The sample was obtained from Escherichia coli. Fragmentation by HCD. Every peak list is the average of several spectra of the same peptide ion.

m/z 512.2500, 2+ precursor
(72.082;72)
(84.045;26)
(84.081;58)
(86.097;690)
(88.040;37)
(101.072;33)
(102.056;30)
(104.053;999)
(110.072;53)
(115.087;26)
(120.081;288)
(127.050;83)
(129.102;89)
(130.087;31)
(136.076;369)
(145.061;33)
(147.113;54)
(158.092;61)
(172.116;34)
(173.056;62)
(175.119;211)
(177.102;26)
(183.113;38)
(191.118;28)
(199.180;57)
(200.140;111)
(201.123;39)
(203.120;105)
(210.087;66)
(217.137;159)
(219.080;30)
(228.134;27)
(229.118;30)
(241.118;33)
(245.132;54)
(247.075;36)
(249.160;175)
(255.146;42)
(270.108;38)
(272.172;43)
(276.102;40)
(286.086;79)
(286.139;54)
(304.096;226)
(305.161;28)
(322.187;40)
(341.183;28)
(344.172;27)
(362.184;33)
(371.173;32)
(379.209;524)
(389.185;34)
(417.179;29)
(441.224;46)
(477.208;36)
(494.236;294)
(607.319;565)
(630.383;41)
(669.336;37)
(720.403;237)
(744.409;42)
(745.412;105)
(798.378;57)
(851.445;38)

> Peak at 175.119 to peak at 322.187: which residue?
The interval measures 147.068 and matches phenylalanine (F), residue mass 147.068.

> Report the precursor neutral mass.
Neutral mass = 2 × (m/z − 1.00728) = 1022.485 Da.

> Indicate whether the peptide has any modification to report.
No, none.

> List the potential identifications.
GDMLLDGFR, probability 99%

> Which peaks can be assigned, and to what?
175.119 y1, 322.187 y2, 379.209 y3, 494.236 y4, 607.319 y5, 720.403 y6, 851.445 y7, 173.056 b2, 304.096 b3, 417.179 b4, 158.092 y1-NH3, 305.161 y2-NH3, 362.184 y3-NH3, 477.208 y4-NH3, 286.086 b3-H2O, 145.061 a2, 276.102 a3, 389.185 a4, 201.123 internal LD-CO, 217.137 internal ML-CO, 219.080 internal DM-CO, 229.118 internal LD, 245.132 internal ML, 247.075 internal DM, 286.139 internal LDG, 86.097 immonium L/I, 88.040 immonium D, 104.053 immonium M, 120.081 immonium F

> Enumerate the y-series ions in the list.
y1, y2, y3, y4, y5, y6 and y7.

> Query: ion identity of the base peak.
m/z 104.053: immonium M, the immonium ion of methionine.